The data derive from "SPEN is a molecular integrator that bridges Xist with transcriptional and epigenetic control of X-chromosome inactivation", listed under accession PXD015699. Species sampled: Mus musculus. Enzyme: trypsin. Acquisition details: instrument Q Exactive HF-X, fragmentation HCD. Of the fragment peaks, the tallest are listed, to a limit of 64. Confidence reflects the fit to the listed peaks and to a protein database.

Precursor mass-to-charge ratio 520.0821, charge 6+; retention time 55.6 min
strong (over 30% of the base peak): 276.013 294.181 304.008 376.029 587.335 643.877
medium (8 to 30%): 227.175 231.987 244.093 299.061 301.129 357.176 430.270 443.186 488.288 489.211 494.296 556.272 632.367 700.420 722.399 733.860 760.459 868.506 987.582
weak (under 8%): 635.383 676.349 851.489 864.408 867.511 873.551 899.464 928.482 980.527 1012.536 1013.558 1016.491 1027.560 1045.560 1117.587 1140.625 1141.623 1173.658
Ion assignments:
mz,ion
851.49,y7+
980.53,y8+ +E
1117.59,y9+ +H
676.35,y11++ +AY
733.86,y12++ +D
489.21,b4+
Candidates:
1. NMKDAKDKLESEMEDAYHEHQANLLR	toss-up, 60%